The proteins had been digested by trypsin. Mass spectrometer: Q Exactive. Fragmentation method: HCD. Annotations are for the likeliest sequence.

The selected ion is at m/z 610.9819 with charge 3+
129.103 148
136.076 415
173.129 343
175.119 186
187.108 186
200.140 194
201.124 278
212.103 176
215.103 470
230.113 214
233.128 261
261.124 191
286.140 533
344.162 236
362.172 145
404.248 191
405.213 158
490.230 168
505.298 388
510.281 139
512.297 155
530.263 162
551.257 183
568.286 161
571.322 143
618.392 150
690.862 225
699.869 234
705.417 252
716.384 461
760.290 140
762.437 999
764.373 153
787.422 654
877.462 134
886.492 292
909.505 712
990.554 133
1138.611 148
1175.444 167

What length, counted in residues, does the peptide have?
A total of 17 residues.

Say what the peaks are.
m/z 404.248: y(4)
m/z 505.298: y(5)
m/z 705.417: y(7)
m/z 762.437: y(8)
m/z 909.505: y(9)
m/z 1138.611: y(11)
m/z 699.869: y(13)^2+
m/z 215.103: b(2)
m/z 286.140: b(3)
m/z 530.263: b(5)
m/z 129.103: y(1)-H2O
m/z 510.281: y(10)-H2O^2+
m/z 690.862: y(13)-H2O^2+
m/z 187.108: a(2)
m/z 173.129: int(SI-CO)
m/z 201.124: int(SI)
m/z 212.103: int(TQ-H2O)
m/z 230.113: int(TQ)
m/z 233.128: int(PY-CO)
m/z 261.124: int(PY)
m/z 344.162: int(PYT-H2O)
m/z 362.172: int(PYT)
m/z 405.213: int(FGSI)
m/z 490.230: int(PYTQ)
m/z 136.076: immonium Y

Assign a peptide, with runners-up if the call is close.
VDAFPYTQFGSITGSLK (secure, 99%)

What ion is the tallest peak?
The ion observed at m/z 762.437 is y(8). It represents the last 8 residues (GSITGSLK), charge 1+.

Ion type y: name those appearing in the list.
y4, y5, y7, y8, y9, y11 and y13.

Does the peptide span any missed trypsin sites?
No, none.

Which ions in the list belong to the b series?
b2, b3 and b5.